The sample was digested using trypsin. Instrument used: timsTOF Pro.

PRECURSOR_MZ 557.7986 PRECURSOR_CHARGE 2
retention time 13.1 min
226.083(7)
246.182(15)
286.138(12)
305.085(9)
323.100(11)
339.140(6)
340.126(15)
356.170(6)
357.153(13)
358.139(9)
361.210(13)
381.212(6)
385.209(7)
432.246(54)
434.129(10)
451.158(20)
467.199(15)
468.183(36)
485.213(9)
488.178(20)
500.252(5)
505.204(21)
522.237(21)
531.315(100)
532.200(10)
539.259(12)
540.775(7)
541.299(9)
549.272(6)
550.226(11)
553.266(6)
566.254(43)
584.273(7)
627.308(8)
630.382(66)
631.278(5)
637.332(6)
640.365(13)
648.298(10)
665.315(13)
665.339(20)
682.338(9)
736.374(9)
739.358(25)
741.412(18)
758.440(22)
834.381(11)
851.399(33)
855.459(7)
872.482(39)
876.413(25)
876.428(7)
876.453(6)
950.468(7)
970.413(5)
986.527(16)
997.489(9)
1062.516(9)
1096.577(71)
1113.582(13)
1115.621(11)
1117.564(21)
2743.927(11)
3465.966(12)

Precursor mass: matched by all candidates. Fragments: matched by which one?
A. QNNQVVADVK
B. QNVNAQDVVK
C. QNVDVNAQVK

QNNQVVADVK, candidate A. Matched ions (b and y): 11 for A, 3 for B and 3 for C.

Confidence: near certain
Peaks accounted for:
226.083  b_2-NH3
246.182  y_2
286.138  internal-VAD
339.140  b_3-H2O
340.126  b_3-NH3
357.153  b_3
361.210  y_3
385.209  internal-VVAD
432.246  y_4
467.199  b_4-H2O
468.183  b_4-NH3
485.213  b_4
531.315  y_5
584.273  b_5
630.382  y_6
665.339  b_6-H2O
736.374  b_7-H2O
741.412  y_7-NH3
758.440  y_7
851.399  b_8-H2O
855.459  y_8-NH3
872.482  y_8
950.468  b_9-H2O
986.527  y_9